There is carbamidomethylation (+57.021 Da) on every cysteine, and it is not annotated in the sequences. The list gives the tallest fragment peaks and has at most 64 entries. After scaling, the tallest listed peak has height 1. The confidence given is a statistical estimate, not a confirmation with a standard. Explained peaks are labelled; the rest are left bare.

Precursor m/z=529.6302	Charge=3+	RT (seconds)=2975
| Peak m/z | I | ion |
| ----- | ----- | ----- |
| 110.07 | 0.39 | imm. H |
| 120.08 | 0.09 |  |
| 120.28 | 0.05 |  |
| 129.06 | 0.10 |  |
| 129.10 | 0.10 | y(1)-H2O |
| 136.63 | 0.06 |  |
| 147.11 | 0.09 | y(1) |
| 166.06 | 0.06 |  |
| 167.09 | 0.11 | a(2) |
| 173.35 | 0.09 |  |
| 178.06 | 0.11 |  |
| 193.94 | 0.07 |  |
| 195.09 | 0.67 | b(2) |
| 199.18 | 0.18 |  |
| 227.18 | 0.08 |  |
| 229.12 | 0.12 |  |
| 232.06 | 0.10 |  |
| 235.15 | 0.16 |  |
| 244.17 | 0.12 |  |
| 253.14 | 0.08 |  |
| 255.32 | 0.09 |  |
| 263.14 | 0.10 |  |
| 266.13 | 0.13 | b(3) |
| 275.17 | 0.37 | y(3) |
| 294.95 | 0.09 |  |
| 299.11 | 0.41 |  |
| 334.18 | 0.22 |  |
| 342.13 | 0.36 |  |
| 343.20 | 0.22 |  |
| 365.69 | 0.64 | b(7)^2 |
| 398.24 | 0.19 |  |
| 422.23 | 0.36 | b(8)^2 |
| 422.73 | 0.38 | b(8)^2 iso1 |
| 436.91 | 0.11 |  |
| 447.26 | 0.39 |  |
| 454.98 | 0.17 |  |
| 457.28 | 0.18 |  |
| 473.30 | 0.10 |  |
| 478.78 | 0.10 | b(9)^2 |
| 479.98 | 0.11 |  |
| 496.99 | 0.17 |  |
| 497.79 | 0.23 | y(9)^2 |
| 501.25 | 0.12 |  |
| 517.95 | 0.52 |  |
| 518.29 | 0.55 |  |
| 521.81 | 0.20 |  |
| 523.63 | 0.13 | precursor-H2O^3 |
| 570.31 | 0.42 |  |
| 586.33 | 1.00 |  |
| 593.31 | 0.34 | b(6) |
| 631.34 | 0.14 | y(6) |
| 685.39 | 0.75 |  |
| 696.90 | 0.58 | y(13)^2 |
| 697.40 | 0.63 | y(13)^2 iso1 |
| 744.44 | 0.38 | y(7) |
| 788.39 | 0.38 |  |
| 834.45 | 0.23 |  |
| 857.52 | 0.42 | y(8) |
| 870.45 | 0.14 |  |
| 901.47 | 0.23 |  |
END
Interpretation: GHADIVHLLLQN(deam)GAK 0.95
Modified residues: deamidation on N12; Theoretical neutral mass: 1585.8576 Da; Precursor error: +7.0 ppm; Matched intensity: 41%; Taxon: Homo sapiens; Order not shown by the fragments: G1-H2, D4-V6, L10-N12, G13-A14

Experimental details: Origin (species): Homo sapiens. Proteins were proteolysed with trypsin. The data were collected using HCD fragmentation.